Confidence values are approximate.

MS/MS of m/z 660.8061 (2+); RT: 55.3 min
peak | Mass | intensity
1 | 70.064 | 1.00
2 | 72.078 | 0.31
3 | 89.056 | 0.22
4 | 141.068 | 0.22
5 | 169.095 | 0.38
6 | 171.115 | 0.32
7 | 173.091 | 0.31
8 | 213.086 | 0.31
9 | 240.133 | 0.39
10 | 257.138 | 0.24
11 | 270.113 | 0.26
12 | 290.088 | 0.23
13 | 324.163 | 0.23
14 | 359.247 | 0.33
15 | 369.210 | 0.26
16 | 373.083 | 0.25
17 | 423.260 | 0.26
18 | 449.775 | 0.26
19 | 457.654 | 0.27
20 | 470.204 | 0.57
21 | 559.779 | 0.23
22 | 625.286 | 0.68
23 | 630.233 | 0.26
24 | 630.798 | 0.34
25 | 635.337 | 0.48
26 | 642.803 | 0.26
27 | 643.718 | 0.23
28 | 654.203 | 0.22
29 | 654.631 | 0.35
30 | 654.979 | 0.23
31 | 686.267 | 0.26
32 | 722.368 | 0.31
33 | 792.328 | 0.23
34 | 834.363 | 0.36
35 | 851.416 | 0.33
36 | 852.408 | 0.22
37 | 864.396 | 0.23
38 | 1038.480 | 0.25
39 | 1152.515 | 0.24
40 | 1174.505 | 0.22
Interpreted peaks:
70.064  imm(P)
169.095  b2
423.260  y3
470.204  b4
625.286  y10^2
635.337  y5
686.267  b6
722.368  y6
851.416  y7
1152.515  y9
1174.505  b10
Proposed peptide: APDWESPDYLK (confidence 0.99)
Molecular formula: C61H85N13O20
Explained intensity: 38%
Order not fixed by the main ion series: D3-W4, P7-D8, Y9-L10

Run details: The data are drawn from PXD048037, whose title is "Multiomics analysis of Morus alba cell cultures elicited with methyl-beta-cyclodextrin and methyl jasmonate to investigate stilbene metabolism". The analysed material came from Morus alba. Experimental condition: material: suspension culture cells; extract: total protein, phenol extraction, tryptic digest. Proteins were subjected to digestion with trypsin. Which instrument and fragmentation? 6550 iFunnel Q-TOF LC/MS and CID.